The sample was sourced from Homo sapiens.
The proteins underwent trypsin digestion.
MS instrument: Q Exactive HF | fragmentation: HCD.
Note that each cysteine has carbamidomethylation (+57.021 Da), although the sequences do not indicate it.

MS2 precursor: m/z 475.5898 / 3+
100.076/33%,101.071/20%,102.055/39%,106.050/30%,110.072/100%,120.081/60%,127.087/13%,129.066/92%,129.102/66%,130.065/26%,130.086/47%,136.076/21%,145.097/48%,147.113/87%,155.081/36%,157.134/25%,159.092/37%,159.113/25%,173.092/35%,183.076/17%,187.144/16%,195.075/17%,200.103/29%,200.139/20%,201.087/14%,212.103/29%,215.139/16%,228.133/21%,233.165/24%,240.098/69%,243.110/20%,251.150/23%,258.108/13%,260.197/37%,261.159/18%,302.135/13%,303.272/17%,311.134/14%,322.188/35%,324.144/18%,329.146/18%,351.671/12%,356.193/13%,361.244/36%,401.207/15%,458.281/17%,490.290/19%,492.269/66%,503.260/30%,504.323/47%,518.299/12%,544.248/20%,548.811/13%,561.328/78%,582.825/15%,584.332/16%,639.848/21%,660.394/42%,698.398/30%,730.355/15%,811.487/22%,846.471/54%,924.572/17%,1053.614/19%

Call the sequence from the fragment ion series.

With m/z 475.5898 and charge 3+, the precursor has a neutral mass of 1423.748 Da.

Starting from water plus a proton (19.018), the y series reads from the C-terminus:
y1 147.113: +128.095 = K
y2 260.197: +113.084 = L/I
y3 361.244: +101.047 = T
y4 490.290: +129.046 = E
y5 561.328: +71.038 = A
y6 660.394: +99.066 = V
y7 846.471: +186.077 = W
Going from the last y ion to the whole peptide (MH+): 578.28 = a gap, left open

b ladder as read from the N-terminus, with a proton (1.007) as the base:
b2 258.108: +257.101 = maybe A + W, or C(+57.02) + P, or E + Q; order not shown
b3 329.146: +71.038 = A

The complement of y 846.471 lies 250.15 from b 329.146: maybe H + L/I; order not shown

Partial sequence: <gap 257.101>A<gap 250.15>WVAETLK. L is written for L/I.

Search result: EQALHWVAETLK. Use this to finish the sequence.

257.101 Da is EQ, whose residues add up to 257.101.
250.15 Da is LH, whose residues add up to 250.143.
The peptide's calculated mass is 1423.746 Da.

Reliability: 99%
Labelled peaks: immonium Q (101.071), a1 (102.055), immonium H (110.072), y1-18 (129.102), y1-17 (130.086), y1 (147.113), immonium W (159.092), int(AE-28) (173.092), int(AE-18) (183.076), int(TL-28) (187.144), int(QA) (200.103), int(AE) (201.087), int(TL) (215.139), b2-18 (240.098), int(LH) (251.150), b2 (258.108), y2 (260.197), int(AET) (302.135), b3-18 (311.134), y6-17^2 (322.188), int(HW) (324.144), b3 (329.146), y3 (361.244), y4 (490.290), y8^2 (492.269), y9^2 (548.811), y5 (561.328), y10^2 (584.332), y11-17^2 (639.848), y6 (660.394), y7 (846.471)